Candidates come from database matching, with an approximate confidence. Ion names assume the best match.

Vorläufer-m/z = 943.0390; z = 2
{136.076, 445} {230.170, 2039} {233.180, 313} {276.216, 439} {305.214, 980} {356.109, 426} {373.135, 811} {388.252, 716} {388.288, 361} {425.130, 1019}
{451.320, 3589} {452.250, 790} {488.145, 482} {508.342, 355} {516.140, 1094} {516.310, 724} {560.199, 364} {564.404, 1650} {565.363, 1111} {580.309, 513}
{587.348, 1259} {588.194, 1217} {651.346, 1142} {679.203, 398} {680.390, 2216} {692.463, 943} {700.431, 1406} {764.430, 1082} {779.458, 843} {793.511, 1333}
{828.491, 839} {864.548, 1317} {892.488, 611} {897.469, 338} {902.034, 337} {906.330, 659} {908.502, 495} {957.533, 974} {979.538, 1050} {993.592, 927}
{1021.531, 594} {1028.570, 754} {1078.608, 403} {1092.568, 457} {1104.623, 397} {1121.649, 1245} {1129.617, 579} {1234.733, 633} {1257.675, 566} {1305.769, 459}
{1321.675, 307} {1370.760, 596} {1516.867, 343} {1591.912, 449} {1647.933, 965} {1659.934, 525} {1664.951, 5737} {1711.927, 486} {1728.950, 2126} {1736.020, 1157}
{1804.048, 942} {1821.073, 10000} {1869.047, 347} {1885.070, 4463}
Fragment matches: 451.320 = y1 +K(tmtpro); 564.404 = y2 +L; 692.463 = y3 +Q; 793.511 = y4 +T; 864.548 = y5 +A; 993.592 = y6 +E; 1121.649 = y7 +Q; 1234.733 = y8 +I; 1305.769 = y9 +A; 452.250 = b1 +(tmtpro)-M(ox); 580.309 = b2 +Q; 651.346 = b3 +A; 764.430 = b4 +I; 892.488 = b5 +Q; 1021.531 = b6 +E; 1092.568 = b7 +A; 1321.675 = b9 +TQ; 1104.623 = y7-NH3; 516.310 = b2-CH4SO; 587.348 = b3-CH4SO; 700.431 = b4-CH4SO; 828.491 = b5-CH4SO; 957.533 = b6-CH4SO; 1028.570 = b7-CH4SO; 1129.617 = b8-CH4SO; 1257.675 = b9-CH4SO; 1370.760 = b10-CH4SO; 1885.070 = prec; 305.214 = cleaved tag
Match: (tmtpro)-M(ox)QAIQEATQLK(tmtpro)
Est. probability: 99%
Chemical formula: C69[13C]14H143N17[15N]4O25S
Precursor error: -0.1 ppm
Matched intensity: 43%
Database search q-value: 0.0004
Source protein: Plectin isoform X1 (LOC103048428, A0A9F3QTW4)
Position in protein: 2316-2326
Measured neutral mass: 1884.063 Da
Residues whose order the peaks leave open: none

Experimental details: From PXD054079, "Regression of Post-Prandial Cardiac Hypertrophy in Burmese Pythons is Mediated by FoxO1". The sample was sourced from Python bivittatus. Sample details: material: heart ventricle tissue; mixed: pooled feeding timepoints (TMT multiplex). Proteins were proteolysed with trypsin. The measurements were made on Q Exactive HF-X. Fragments with a clear isotope pattern were recalculated as singly charged ions.